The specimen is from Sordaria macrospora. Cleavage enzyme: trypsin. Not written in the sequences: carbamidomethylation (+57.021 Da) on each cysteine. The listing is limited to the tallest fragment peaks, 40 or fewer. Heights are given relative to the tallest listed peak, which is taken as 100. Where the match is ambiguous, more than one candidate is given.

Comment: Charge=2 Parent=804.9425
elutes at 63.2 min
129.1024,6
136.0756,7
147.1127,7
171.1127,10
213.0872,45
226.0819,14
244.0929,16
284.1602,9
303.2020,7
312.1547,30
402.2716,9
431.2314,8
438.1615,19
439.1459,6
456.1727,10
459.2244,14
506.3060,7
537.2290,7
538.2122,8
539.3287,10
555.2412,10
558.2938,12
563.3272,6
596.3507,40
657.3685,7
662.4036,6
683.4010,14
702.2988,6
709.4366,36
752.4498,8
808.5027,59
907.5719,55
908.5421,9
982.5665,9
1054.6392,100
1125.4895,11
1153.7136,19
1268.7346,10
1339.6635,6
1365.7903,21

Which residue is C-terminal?
It is lysine (K).

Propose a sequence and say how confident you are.
ENPDVFVVIGHVGVK (confidence 0.99)

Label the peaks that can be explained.
1054.6392 = y10 | 808.5027 = y8 | 907.5719 = y9 | 213.0872 = internal-PD | 596.3507 = y6 | 709.4366 = y7 | 312.1547 = internal-PDV | 1365.7903 = y13 | 438.1615 = b4-H2O | 1153.7136 = y11 | 244.0929 = b2 | 683.4010 = y13²⁺ | 226.0819 = b2-H2O | 459.2244 = internal-PDVF | 558.2938 = internal-PDVFV | 539.3287 = y5 | 171.1127 = internal-IG | 555.2412 = b5 | 456.1727 = b4 | 1268.7346 = y12 | 402.2716 = y4 | 538.2122 = b5-NH3 | 147.1127 = y1 | 537.2290 = b5-H2O | 303.2020 = y3 | 129.1024 = y1-H2O | 439.1459 = b4-NH3

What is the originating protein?
Calcineurin-like phosphoesterase domain-containing protein (SMACR_01344, A0A8S8ZXE6), residues 221 to 235.

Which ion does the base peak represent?
m/z: 1054.6392 | Ion: y10 | Description: the last 10 residues (FVVIGHVGVK), charge 1+